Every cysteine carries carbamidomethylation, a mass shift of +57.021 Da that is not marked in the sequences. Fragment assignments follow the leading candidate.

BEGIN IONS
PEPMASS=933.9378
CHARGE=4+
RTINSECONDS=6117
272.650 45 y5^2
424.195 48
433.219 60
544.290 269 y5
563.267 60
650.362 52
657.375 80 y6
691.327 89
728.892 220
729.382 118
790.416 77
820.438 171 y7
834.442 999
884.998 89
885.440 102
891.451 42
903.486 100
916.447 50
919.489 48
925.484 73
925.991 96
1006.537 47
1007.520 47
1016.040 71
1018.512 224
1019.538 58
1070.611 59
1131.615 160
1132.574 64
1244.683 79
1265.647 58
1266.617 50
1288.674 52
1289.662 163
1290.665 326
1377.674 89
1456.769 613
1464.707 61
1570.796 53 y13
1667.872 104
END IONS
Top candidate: QGMSHGELSSEAYNQVWEECYSQVLYLPGQSR
Confidence: low
Neutral mass: 3731.722 Da
Probably mixed in: VTPNPDLLDLVQTADEK [z=2] - 903.486 (y8) | 1018.512 (y9) | 1244.683 (y11) | 1456.769 (y13) | 1667.872 (y15)

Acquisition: Organism(s): Homo sapiens. The sample: strain: HK-2; material: cells. Digestion was done with trypsin. Setup: Q Exactive, HCD.